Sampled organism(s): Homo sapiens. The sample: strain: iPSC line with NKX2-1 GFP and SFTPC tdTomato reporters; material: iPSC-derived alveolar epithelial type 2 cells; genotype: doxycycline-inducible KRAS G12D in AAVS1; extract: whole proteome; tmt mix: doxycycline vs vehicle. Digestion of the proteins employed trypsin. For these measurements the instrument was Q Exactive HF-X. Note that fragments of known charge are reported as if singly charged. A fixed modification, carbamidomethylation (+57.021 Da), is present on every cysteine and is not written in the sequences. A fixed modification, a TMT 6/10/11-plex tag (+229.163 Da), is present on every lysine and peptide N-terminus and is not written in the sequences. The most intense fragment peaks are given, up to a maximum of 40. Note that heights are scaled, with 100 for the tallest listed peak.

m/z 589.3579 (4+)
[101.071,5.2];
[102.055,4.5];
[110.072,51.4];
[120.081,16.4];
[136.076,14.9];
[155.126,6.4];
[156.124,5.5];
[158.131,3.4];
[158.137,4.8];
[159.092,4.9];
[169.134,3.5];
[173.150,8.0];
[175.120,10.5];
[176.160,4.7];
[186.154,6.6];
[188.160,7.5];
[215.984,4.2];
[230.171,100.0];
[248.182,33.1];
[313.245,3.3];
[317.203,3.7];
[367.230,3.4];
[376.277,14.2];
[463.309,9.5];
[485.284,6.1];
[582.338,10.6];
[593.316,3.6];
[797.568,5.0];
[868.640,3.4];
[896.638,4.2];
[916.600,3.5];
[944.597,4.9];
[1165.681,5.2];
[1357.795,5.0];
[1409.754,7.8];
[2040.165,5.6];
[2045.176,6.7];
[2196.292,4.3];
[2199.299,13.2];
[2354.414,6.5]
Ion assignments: y1 +K at 376.277; y2 +S at 463.309; b1 +S at 317.203; b3 +FE at 593.316; prec at 2354.414; immonium E at 102.055; immonium F at 120.081; whole tag at 230.171
Interpretation: SFEEKVENLKSK
ID confidence: 0.90
PTMs: only the fixed ones
Chemical formula: C95[13C]16H184N20[15N]4O30
Theoretical neutral mass: 2353.4028 Da
Cleavages seen: 4 of 11
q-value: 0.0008
Precursor neutral mass: 2353.402 Da
Order not shown by the fragments: F2-E3, E4-K10